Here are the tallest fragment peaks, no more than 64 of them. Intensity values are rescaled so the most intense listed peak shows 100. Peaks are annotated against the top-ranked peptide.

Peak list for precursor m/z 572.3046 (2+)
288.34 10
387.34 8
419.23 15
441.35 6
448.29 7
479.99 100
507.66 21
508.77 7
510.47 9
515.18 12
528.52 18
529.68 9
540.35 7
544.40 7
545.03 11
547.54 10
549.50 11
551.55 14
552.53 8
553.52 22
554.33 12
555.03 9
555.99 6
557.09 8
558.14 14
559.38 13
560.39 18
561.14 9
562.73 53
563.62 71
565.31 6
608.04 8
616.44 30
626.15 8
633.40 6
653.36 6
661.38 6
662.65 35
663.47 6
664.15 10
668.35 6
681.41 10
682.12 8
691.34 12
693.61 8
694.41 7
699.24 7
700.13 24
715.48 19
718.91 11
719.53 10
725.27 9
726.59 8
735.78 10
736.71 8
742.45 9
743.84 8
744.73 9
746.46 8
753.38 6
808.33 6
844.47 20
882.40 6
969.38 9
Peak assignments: 288.34 y2 +LR, 387.34 y3 +V, 616.44 y5 +DN, 715.48 y6 +V, 844.47 y7 +E, 528.52 b5, 969.38 b9, 510.47 b5-H2O, 563.62 parent-H2O++
ID: LGEEVDNVLR
Estimated confidence: 99%
Theoretical neutral mass: 1142.5932 Da | Mass error: +1.3 ppm | Matched intensity: 22%

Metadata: Species listed for the study: Bathymodiolus thermophilus and Bathymodiolus azoricus. Experimental condition: material: gill tissue. Digestion of the proteins employed trypsin. Fragments were measured at unit resolution, so match them within 0.5 m/z.